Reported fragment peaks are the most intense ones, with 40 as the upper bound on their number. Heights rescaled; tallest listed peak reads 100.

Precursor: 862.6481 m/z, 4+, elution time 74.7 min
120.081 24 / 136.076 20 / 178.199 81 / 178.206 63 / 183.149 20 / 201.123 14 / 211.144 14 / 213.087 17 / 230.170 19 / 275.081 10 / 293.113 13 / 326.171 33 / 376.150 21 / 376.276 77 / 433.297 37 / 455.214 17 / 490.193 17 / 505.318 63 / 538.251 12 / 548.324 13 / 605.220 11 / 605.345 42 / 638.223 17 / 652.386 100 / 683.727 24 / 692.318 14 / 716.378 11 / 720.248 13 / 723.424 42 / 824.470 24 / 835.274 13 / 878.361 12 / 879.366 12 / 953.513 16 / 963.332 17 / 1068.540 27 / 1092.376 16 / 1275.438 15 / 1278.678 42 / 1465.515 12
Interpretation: DPNYDDDQENC(+57.02)VYETVVLPLDETAFEK(+229.16)
Assignment confidence: very strong
PTMs: carbamidomethylation on C11 and a TMT 6/10/11-plex tag on K27
Elemental formula: C147[13C]4H224N33[15N]O56S
Precursor error: +2.4 ppm
Explained intensity: 65%
Bonds covered: 16 of 26
Labelled peaks:
mz,ion
376.276,y1
505.318,y2
652.386,y3
723.424,y4
824.470,y5
953.513,y6
1068.540,y7
1278.678,y9
213.087,b2
490.193,b4
605.220,b5
720.248,b6
835.274,b7
963.332,b8
1092.376,b9
1465.515,b12
183.149,internal LP-CO
201.123,internal TV
211.144,internal LP
275.081,internal NC(+57.02)
293.113,internal YE
326.171,internal PLD
455.214,internal PLDE
120.081,imm. F
136.076,imm. Y
230.170,cleaved tag

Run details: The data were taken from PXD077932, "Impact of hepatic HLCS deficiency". The material is from Mus musculus. Sample conditions: run type: fraction series; material: liver; genotype: Hlcs floxed; time: 24 h fasted; tmt mix: eGFP-injected control and iCre-injected Hlcs liver knockout; fraction: 22. Digestion: trypsin. The instrument in this experiment was Orbitrap Fusion Lumos; ions were fragmented by HCD.